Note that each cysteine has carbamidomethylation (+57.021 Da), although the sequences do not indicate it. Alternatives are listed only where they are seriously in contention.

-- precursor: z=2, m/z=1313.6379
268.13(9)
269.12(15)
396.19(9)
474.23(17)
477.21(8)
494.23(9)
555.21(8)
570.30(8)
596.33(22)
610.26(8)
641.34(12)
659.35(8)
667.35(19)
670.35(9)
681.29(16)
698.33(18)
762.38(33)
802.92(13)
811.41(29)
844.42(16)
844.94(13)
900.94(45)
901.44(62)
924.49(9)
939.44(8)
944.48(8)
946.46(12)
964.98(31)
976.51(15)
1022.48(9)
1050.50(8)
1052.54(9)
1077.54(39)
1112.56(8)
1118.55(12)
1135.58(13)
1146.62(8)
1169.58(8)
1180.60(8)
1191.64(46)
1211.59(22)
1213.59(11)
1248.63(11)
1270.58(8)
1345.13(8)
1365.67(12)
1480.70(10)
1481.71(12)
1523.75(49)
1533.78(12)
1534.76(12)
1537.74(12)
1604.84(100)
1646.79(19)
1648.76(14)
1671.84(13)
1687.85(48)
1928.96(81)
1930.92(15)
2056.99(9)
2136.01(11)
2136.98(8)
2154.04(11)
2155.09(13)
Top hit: GFPGNPGAPGSPGPAGQQGAIGSP(ox)GPAGPR, probability 0.15 or GFPGNPGAPGSPGPAGQQGAIGSPGP(ox)AGPR, probability 0.10 or GFPGNPGAPGSPGPAGQQGAIGSPGPAGP(ox)R, probability 0.10 or anything else, probability 0.65
Neutral mass: 2625.261 Da
Labelled peaks (first sequence): 1928.96 y22; 1687.85 y19; 1077.54 y25 2+; 964.98 y22 2+; 811.41 y9; 1211.59 y28 2+; 667.35 y7; 698.33 b8; 844.42 y19 2+; 681.29 b8-NH3; 269.12 int(PGN); 1365.67 y15; 1533.78 y17; 2154.04 y25; 494.23 int(PGNPGA); 1052.54 y12; 2056.99 y24; 396.19 int(PGSPG); 924.49 y10; 268.13 int(P(ox)GP); 939.44 b11; 610.26 b7-NH3; 1180.60 y13

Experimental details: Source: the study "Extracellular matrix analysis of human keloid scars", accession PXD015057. The sample was taken from Homo sapiens. The protease here was trypsin. What were the spectra measured on? Q Exactive.